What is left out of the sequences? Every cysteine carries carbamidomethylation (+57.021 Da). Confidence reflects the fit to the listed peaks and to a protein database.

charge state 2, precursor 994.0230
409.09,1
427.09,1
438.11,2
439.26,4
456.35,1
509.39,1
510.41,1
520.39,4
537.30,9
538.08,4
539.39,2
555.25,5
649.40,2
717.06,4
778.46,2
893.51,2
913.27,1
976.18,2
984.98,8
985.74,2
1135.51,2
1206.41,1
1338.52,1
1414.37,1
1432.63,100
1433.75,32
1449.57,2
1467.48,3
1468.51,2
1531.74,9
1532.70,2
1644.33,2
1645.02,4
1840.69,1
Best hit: QTILVPEAELDEEPLYK (0.99)
Mods: none
Monoisotopic mass: 1986.0197 Da
Mass error: +5.9 ppm
Intensity explained: 88%
Bond coverage: 8 of 16
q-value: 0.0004
Taxon: Anaerotignum neopropionicum
Observed mass: 1986.031 Da
Specificity: one end was not made by the enzyme
Peaks accounted for:
439.26: b4-NH3
520.39: y4
537.30: b5-H2O
555.25: b5
649.40: y5
717.06: y12(2+)
778.46: y6
893.51: y7
984.98: precursor-H2O(2+)
1135.51: y9
1432.63: y12
1433.75: y12 iso1
1467.48: b13
1468.51: b13 iso1
1531.74: y13
1532.70: y13 iso1
1645.02: y14

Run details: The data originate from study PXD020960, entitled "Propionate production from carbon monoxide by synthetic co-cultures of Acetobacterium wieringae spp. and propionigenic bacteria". Organisms in this study: Acetobacterium wieringae and Anaerotignum neopropionicum DSM 3847. Recorded for this sample: strain: Acetobacterium wieringae strain JM + Anaerotignum neopropionicum DSM 3847; material: cell pellet; treatment: carbon monoxide with 20 mM acetate; medium: basal medium with 1 mM formate, 0.1 g/L yeast extract, 20 mM acetate, CO/N2/CO2 (50:30:20) headspace; time: day 15; extract: SDS lysate, in-gel trypsin digest; fraction: gel slice 3. The proteins underwent trypsin digestion. Instrument: LTQ Orbitrap, CID. Fragment masses are of low resolution, good to about 0.5 m/z.